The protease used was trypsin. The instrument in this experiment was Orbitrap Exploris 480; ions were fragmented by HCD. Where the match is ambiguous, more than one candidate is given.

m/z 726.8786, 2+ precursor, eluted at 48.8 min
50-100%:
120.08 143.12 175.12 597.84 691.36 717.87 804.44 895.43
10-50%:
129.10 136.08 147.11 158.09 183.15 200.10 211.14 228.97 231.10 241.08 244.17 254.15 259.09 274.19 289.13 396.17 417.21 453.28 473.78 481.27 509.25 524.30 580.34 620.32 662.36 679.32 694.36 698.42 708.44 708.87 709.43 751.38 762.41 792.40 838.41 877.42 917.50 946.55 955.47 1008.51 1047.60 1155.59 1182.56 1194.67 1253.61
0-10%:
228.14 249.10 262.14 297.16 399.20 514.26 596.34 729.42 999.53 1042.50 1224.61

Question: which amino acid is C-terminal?
That is arginine (R).

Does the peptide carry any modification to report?
Yes, this peptide has methylation on K5.

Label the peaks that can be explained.
y1 = 175.12, y5 = 620.32, y6 = 691.36, y7 = 804.44, y8 = 946.55, y8²⁺ = 473.78, y9 = 1047.60, y9²⁺ = 524.30, y10 = 1194.67, y10²⁺ = 597.84, y11²⁺ = 662.36, b2 = 259.09, b6 = 762.41, y1-NH3 = 158.09, y2-NH3 = 289.13, b2-H2O = 241.08, b9-NH3²⁺ = 509.25, a2 = 231.10, precursor-H2O²⁺ = 717.87, internal-TK(+14.02) = 244.17, F immonium = 120.08

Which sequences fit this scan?
EEFTK(+14.02)IANSLMR (0.90)

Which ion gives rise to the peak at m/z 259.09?
For m/z 259.09, the assignment is b2: the first 2 residues (EE), charge 1+.

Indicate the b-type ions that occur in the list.
b2 and b6.